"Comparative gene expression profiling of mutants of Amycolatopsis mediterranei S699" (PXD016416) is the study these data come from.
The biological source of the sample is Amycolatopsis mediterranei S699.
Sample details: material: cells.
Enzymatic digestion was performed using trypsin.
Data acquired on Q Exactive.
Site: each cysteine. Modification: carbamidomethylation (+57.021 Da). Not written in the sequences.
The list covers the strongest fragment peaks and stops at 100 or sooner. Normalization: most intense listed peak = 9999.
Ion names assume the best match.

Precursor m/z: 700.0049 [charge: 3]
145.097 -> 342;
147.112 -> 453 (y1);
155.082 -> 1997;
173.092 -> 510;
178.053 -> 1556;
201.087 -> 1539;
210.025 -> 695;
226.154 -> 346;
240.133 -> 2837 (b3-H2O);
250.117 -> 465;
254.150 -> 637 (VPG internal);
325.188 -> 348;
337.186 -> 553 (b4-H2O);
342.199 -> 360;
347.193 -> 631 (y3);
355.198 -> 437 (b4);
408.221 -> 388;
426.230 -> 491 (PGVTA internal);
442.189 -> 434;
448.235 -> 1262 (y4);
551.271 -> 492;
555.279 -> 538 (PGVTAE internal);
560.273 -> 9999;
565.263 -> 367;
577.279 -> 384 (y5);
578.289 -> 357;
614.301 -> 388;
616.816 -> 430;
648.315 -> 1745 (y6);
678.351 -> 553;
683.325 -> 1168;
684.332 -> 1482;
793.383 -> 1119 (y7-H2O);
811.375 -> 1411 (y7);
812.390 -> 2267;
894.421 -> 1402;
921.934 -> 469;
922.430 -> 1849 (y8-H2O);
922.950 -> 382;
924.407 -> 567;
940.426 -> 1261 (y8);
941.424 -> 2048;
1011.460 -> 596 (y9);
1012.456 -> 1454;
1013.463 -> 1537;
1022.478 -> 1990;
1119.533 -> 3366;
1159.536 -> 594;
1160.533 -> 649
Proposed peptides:
#1 ASVPGVTAEQFAEYAETAEK (confidence 90%)
Elemental formula: C92H140N22O34 | Calculated mass: 2096.9902 Da | Precursor error: +1.3 ppm | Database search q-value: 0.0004 | Organism: Amycolatopsis mediterranei | Precursor neutral mass: 2096.993 Da